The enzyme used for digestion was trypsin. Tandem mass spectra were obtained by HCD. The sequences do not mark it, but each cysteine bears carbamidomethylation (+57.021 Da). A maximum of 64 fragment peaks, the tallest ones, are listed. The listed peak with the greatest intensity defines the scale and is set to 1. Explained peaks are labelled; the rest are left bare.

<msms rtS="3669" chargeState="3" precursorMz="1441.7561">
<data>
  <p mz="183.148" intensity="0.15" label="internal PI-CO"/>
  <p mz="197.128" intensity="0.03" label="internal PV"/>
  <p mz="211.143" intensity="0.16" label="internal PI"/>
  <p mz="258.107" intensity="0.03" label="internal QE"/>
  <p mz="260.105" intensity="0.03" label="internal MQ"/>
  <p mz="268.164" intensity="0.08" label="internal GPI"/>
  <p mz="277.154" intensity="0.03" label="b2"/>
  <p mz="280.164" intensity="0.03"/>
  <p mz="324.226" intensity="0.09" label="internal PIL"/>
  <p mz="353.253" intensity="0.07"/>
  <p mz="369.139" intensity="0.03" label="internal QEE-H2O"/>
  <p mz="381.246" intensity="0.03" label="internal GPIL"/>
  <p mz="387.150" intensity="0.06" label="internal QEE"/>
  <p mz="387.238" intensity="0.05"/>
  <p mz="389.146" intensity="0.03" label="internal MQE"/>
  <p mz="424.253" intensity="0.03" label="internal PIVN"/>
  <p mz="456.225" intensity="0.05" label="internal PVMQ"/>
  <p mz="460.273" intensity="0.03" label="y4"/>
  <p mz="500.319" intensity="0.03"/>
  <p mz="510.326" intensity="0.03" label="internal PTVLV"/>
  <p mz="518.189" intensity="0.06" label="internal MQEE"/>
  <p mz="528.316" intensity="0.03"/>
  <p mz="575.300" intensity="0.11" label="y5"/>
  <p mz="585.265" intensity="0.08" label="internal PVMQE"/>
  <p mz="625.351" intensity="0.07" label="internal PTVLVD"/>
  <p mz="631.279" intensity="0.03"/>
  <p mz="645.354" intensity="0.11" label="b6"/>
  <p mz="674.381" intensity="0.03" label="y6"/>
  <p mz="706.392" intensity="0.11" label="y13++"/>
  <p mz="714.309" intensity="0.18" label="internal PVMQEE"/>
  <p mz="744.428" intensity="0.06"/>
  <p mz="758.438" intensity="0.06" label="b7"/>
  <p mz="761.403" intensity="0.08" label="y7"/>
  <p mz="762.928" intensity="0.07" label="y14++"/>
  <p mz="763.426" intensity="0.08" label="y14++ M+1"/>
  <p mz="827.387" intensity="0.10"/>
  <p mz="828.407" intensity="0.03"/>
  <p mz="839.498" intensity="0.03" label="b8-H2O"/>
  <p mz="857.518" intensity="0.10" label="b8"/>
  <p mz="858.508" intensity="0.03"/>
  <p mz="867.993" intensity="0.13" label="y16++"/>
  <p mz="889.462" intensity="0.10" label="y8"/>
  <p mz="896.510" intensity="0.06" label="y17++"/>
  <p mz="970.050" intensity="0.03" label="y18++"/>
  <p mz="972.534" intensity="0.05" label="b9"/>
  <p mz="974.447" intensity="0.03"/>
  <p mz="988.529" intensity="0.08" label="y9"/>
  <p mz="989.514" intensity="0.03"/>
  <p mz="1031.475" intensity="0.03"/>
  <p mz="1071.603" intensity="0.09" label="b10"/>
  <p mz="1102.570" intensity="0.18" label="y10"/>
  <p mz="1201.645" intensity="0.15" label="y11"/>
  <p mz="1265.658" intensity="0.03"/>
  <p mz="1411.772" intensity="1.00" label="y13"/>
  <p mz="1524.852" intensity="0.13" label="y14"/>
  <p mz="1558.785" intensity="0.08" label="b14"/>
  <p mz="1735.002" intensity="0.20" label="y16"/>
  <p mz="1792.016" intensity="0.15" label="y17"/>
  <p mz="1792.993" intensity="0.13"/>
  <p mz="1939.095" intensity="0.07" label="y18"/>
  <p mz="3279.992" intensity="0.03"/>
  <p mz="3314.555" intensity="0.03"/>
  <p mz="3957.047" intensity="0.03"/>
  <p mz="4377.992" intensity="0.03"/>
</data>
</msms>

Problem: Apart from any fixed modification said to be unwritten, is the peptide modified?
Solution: No, nothing to report.

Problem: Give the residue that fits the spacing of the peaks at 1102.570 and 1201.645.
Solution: The two peaks differ by 99.075; this matches valine (V), residue mass 99.068.

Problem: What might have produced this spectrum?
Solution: YIAPTVLVDVQETEPVMQEEIFGPILPIVNVQSVDEAIK (confident)

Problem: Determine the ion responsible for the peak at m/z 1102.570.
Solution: The peak at m/z 1102.570 comes from y10, that is, the last 10 residues (NVQSVDEAIK), charge 1+.